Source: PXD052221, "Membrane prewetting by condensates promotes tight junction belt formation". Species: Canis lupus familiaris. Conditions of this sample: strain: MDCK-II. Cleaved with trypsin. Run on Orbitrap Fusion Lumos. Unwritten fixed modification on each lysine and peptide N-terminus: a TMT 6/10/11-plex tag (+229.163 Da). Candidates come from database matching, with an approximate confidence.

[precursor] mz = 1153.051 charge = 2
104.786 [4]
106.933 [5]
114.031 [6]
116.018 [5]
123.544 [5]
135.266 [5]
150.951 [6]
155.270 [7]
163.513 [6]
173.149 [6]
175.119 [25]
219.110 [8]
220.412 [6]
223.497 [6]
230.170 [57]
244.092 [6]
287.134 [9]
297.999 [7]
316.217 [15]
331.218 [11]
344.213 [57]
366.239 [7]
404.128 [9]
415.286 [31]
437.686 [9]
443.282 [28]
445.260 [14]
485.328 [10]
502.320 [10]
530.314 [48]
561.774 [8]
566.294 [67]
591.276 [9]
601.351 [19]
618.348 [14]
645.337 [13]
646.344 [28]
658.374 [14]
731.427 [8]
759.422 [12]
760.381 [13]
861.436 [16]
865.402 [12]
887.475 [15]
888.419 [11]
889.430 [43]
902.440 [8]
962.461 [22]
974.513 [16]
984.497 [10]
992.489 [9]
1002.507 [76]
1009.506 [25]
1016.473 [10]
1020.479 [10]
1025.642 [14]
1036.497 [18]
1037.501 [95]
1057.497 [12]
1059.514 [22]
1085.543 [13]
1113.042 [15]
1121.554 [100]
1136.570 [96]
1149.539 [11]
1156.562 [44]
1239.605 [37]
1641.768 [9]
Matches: {"NVSAGTQDM(+15.99)PPPPSDYVER": "high"}
Chemical formula: C95[13C]4H154N25[15N]O35S
Calculated monoisotopic mass: 2304.0895 Da
Intensity explained: 49%
Cleavages seen: 14 of 18
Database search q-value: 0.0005
Observed mass: 2304.087 Da
Order not fixed by the main ion series: P13-D15, Y16-E18
Matched peaks:
y1 175.119
tag ion 230.170
y2-NH3 287.134
a1 316.217
b1 344.213
a2 415.286
b2 443.282
a3 502.320
b3 530.314
y4 566.294
internal-PPPPSD 591.276
b4 601.351
b5 658.374
a6 731.427
b6 759.422
y7 865.402
b7 887.475
y8 962.461
a8 974.513
b8-H2O 984.497
b8 1002.507
y9 1059.514
b9-CH4SO 1085.543
b9 1149.539
y10 1156.562
y11-CH4SO 1239.605